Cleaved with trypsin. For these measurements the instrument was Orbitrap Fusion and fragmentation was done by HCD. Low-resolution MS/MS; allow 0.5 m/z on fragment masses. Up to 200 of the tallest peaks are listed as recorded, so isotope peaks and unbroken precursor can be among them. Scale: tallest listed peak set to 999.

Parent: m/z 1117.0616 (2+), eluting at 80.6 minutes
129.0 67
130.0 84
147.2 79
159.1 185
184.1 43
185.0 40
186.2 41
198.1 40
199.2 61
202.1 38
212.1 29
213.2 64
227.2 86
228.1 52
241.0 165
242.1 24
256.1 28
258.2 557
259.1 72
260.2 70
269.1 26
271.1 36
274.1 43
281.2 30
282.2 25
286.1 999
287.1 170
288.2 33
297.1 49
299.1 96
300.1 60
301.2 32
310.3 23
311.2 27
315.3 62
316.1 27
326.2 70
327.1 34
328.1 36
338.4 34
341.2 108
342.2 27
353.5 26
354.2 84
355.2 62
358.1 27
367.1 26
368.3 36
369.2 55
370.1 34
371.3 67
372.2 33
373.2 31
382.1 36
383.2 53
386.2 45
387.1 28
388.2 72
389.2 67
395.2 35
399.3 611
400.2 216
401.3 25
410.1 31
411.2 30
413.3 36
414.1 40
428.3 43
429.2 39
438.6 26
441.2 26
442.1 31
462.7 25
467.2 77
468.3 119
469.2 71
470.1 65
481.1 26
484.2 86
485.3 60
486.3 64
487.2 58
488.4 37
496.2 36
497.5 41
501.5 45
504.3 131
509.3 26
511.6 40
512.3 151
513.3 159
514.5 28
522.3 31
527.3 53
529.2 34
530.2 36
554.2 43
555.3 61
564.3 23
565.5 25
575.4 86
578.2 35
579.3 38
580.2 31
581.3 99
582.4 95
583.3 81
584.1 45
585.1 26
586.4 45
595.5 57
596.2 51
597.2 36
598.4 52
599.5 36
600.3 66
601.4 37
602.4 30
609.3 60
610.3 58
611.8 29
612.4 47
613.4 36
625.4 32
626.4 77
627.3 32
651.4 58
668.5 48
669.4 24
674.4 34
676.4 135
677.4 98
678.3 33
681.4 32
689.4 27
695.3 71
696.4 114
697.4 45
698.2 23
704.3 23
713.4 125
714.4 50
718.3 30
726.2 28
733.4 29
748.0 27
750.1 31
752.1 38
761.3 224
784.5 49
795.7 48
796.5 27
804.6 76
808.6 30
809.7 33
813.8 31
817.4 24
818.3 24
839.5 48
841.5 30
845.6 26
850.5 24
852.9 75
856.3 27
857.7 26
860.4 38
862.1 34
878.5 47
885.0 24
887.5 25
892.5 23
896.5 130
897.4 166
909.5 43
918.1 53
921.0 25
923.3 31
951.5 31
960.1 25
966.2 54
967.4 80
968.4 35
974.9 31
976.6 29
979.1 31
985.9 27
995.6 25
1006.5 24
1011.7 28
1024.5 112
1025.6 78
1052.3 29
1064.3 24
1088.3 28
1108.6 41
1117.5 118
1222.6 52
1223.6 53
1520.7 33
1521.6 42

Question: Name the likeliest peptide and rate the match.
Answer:
  WVILNSPSNPTGAGYTADELK, 99%

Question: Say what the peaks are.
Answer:
  130.0 y1-NH3
  147.2 y1
  258.2 a2
  260.2 y2
  286.1 b2
  399.3 b3
  400.2 b3 isotope
  486.3 y4-H2O
  504.3 y4
  512.3 b4
  575.4 y5
  598.4 a5
  626.4 b5
  627.3 b5 isotope
  676.4 y6
  696.4 b6-NH3
  697.4 b6-NH3 isotope
  713.4 b6
  714.4 b6 isotope
  761.3 y15++
  839.5 y7
  896.5 y8
  897.4 b8
  967.4 y9
  968.4 y9 isotope
  1006.5 y10-H2O
  1024.5 y10
  1025.6 y10 isotope
  1222.6 y12
  1520.7 y15

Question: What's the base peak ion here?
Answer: Assignment for m/z 286.1: b2, i.e. the first 2 residues (WV), charge 1+.